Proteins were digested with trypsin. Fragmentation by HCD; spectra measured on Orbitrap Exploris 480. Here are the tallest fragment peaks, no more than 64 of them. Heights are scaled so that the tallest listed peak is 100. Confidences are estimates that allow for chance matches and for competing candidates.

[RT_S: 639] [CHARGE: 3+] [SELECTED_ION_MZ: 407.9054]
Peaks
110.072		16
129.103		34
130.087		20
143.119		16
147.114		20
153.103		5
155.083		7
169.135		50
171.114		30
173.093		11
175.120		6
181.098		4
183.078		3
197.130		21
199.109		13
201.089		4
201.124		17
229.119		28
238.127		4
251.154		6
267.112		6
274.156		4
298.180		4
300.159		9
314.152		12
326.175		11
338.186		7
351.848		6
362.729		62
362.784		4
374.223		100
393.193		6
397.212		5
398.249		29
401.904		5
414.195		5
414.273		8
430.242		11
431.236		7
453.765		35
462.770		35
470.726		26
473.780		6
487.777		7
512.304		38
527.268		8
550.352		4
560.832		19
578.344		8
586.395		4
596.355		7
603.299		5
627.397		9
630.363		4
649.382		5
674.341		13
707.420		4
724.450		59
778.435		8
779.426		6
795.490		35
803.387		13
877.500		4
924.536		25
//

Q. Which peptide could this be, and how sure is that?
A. TPVEAPGRPGLK (confidence 0.99)

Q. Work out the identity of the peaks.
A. y1-H2O = 129.103, y1-NH3 = 130.087, y1 = 147.114, int PG = 155.083, int PV-CO = 169.135, a2 = 171.114, int EA-CO = 173.093, b2-H2O = 181.098, int EA-H2O = 183.078, int PV = 197.130, b2 = 199.109, int EA = 201.089, int VE-CO = 201.124, int VE = 229.119, b3 = 298.180, int VEA = 300.159, int PVE = 326.175, y7²⁺ = 362.729, y11³⁺ = 374.223, int PVEA = 397.212, y8²⁺ = 398.249, precursor-H2O³⁺ = 401.904, y4 = 414.273, y9-H2O²⁺ = 453.765, y9²⁺ = 462.770, y10²⁺ = 512.304, y11²⁺ = 560.832, int PGRPGL = 578.344, y6 = 627.397, y7-NH3 = 707.420, y7 = 724.450, y8 = 795.490, y9 = 924.536